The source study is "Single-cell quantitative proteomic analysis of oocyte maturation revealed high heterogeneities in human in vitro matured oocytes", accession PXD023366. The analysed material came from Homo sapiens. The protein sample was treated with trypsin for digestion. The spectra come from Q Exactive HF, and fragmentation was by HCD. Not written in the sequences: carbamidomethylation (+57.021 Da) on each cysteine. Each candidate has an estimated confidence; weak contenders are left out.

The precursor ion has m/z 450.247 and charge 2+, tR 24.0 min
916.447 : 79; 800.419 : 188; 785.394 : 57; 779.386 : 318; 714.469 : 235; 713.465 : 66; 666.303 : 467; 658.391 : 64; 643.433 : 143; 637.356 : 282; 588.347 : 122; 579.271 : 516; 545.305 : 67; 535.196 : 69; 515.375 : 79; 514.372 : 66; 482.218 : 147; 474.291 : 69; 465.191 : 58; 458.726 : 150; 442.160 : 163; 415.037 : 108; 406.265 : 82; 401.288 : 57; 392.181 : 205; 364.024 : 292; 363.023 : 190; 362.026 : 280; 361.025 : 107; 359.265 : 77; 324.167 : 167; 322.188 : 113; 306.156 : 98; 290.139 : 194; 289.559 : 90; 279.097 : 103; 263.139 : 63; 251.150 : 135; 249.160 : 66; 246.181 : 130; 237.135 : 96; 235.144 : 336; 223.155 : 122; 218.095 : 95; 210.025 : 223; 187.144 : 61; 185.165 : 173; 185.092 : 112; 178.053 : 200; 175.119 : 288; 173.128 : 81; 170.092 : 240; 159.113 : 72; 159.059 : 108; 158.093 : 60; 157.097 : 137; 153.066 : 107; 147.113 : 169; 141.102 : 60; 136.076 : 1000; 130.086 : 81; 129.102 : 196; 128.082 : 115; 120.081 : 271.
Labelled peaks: 147.113 [y1+ +K], 246.181 [y2+ +V], 359.265 [y3+ +L], 474.291 [y4+ +D], 637.356 [y5+ +Y], 800.419 [y6+ +Y], 263.139 [b2+ +VY], 129.102 [y1-H2O+], 130.086 [y1-NH3+], 235.144 [a2+], 392.181 [internal YDL], 442.160 [internal YYD], 136.076 [imm Y]
Proposed peptide: VYYDLVK (firm, 99%)
Modifications: none; Chemical formula: C44H66N8O12; Theoretical neutral mass: 898.4800 Da; Share of listed intensity explained: 29%; Cleavages seen: 6 of 6; Protein match: 2-oxoglutarate dehydrogenase-like, mitochondrial (OGDHL, Q9ULD0); Protein positions: 894-900; Measured neutral mass: 898.479 Da